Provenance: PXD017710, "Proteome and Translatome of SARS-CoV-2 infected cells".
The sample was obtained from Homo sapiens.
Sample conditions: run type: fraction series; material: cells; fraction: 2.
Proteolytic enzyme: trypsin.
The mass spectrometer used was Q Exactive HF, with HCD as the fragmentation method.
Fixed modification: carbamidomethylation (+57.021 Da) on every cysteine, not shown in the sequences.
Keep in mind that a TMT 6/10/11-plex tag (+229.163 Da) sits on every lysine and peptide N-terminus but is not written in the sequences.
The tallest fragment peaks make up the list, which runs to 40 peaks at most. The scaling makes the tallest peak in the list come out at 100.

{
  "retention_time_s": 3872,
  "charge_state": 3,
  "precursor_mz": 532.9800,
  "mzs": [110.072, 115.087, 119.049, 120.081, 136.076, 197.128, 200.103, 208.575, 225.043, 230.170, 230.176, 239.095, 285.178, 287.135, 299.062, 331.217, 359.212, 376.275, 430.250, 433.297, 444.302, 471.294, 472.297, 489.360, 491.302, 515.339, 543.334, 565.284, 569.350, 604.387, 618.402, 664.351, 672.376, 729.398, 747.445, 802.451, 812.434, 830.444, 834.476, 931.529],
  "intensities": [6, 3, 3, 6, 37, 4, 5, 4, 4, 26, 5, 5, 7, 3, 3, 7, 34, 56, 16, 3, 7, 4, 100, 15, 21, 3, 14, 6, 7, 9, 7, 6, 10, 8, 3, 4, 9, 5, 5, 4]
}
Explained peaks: y(1) +K (376.275), y(2) +I (489.360), y(3) +E (618.402), y(4) +E (747.445), y(5) +S (834.476), y(6) +P (931.529), b(1) +E (359.212), b(2) +L (472.297), b(3) +P (569.350), a(1) (331.217), a(2) (444.302), whole tag (230.170)
Rank 1: ELPPPSEEIK - 99%
Calculated monoisotopic mass: 1595.9176 Da; Mass error: +0.3 ppm; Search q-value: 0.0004; Protein: THO complex subunit 1 (THOC1, Q96FV9); Residues: 532-541; Species: Homo sapiens; Measured neutral mass: 1595.918 Da; Order not fixed by the main ion series: none
Another precursor seems to contribute: EAIEGTYIDK [z=3] - b(2) (430.250), y(2) (491.302), b(3) (543.334), y(3) (604.387), b(4) (672.376), b(5) (729.398), b(6) (830.444)